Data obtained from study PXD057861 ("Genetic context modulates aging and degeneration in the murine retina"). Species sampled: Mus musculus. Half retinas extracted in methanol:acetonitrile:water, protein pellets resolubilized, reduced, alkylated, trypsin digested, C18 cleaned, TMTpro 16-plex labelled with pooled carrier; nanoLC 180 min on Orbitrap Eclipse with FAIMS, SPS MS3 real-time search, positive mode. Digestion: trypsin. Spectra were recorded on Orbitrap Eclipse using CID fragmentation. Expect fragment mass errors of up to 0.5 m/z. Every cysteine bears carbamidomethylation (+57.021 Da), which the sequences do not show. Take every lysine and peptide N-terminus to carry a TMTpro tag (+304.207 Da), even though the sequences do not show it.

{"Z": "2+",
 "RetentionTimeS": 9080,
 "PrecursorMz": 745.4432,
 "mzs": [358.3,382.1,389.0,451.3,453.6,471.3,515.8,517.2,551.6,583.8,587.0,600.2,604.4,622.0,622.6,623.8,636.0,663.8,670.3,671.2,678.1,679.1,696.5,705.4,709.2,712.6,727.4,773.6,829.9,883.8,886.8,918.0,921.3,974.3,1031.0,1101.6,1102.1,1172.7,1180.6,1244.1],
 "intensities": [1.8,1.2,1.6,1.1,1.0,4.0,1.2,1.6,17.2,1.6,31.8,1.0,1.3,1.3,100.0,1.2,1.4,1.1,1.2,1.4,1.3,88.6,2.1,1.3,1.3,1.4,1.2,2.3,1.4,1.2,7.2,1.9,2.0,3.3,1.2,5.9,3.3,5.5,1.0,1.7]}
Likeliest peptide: LIEIISGAAALD
Match confidence: strong
Elemental formula: C61[13C]7H117N13[15N]2O21 | Calculated mass: 1488.8724 Da | Mass error: -0.4 ppm | Intensity explained: 12% | Measured neutral mass: 1488.872 Da | Order taken from the database: L1-I4, S6-A8, A10-D12
Explained peaks: 773.6 = b4 | 886.8 = b5 | 1101.6 = b8 | 551.6 = b8 2+ | 1172.7 = b9